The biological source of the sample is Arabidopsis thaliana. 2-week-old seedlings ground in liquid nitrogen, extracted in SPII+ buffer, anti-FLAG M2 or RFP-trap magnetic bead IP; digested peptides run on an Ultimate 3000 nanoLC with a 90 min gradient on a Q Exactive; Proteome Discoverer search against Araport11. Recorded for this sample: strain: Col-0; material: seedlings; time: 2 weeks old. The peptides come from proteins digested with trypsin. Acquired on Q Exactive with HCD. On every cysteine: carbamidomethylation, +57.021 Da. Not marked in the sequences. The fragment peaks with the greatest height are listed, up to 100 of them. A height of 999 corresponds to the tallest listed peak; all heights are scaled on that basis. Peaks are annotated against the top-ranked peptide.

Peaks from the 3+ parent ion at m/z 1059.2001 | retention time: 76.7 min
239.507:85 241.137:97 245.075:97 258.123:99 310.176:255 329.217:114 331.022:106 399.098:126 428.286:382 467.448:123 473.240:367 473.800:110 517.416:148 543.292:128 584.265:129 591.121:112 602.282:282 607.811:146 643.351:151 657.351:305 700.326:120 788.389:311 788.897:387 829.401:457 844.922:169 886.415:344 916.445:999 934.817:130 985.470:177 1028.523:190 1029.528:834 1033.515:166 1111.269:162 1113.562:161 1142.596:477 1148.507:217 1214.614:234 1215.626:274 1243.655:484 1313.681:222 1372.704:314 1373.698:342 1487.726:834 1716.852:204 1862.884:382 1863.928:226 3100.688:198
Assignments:
- 310.18: y2
- 473.24: y3
- 602.28: y4
- 829.40: y6
- 916.45: y7
- 1029.53: y8
- 1142.60: y9
- 1243.66: y10
- 1372.70: y11
- 1487.73: y12
- 1862.88: y15
- 329.22: b3
- 428.29: b4
- 657.35: b7
- 1028.52: b11
- 1214.61: b12
- 607.81: b12^2
- 1313.68: b13
- 788.39: b15^2
- 844.92: b16^2
- 584.27: y4-H2O
- 245.08: internal DE
- 258.12: internal AW
- 788.90: b15^2 13C
- 1215.63: b12 13C
- 1373.70: y11 13C
What it could be: {"TVKVGGDGKDAWVFDIDETLLSNIEYYK": 0.99}
Elemental formula: C145H219N33O47
Calculated mass: 3174.5761 Da
Mass error: +0.7 ppm
Matched intensity: 73%
Bonds covered: 17 of 27
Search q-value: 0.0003
Measured neutral mass: 3174.578 Da